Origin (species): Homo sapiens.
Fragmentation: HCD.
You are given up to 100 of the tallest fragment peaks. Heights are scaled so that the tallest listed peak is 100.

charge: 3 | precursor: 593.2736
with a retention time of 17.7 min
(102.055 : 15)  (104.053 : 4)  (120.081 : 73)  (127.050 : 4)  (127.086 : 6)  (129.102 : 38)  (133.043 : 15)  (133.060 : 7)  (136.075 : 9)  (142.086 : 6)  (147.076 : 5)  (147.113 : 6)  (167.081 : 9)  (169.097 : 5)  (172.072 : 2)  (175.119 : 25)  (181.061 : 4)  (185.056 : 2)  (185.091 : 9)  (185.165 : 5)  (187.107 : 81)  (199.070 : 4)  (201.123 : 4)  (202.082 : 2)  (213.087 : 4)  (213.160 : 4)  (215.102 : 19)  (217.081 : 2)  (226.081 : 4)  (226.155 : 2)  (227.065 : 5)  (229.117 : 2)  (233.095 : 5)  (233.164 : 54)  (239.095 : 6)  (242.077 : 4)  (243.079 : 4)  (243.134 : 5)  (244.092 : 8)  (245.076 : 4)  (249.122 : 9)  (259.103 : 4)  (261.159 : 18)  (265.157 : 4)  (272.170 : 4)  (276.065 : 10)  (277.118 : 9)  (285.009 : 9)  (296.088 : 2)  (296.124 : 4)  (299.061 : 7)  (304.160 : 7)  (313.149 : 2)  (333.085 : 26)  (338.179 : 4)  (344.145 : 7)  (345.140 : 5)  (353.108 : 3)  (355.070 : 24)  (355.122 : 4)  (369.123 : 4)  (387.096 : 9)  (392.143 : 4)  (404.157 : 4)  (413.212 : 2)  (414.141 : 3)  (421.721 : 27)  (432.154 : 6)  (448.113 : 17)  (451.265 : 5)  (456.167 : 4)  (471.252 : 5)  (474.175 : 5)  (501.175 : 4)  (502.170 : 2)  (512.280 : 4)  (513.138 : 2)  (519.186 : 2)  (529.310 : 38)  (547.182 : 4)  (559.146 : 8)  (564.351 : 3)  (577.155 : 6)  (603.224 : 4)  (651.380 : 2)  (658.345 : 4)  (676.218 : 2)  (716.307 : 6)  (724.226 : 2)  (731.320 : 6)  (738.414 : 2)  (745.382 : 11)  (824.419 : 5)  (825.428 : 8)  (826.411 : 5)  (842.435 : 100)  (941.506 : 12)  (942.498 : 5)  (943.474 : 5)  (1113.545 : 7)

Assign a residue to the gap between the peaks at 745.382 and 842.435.
Gap of 97.053 observed, consistent with residue mass 97.053 for proline (P).

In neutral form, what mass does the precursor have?
Evaluating 3 × (m/z − 1.00728) gives 1776.799 Da.

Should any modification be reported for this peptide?
Yes, it is modified: carbamidomethylation on C5.

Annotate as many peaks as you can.
y1 +R at 175.119; y2 +E at 304.160; y4 +PK at 529.310; y4++ at 265.157; y5 +E at 658.345; y6 +S at 745.382; y7 +P at 842.435; y7++ at 421.721; y8 +V at 941.506; y8++ at 471.252; y10 +GD at 1113.545; b2 +IF at 261.159; y4-NH3 at 512.280; y7-H2O at 824.419; y7-NH3++ at 413.212; a2 at 233.164; int(PS-H2O) at 167.081; int(PS) at 185.091; int(DV-CO) at 187.107; int(SE-H2O) at 199.070; int(DV) at 215.102; int(SE) at 217.081; int(PK) at 226.155; int(ED-H2O) at 227.065; int(ED) at 245.076; int(FE-CO) at 249.122; int(DC(cam)) at 276.065; int(FE) at 277.118; int(DC(cam)G) at 333.085; int(FED) at 392.143; int(C(cam)GDV) at 432.154; int(DC(cam)GD) at 448.113; imm(E) at 102.055; imm(F) at 120.081; imm(C(cam)) at 133.043

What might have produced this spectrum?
{"IFEDC(cam)GDVPSEPKER": "confident, 99%"}

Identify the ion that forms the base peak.
You are looking at y7 at m/z 842.435, which corresponds to the last 7 residues (PSEPKER), charge 1+.

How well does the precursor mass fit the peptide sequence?
Calc. m/z 593.2736, error +0.1 ppm.

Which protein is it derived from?
Sodium/potassium-transporting ATPase subunit beta-1 (ATP1B1, P05026), residues 122 to 136.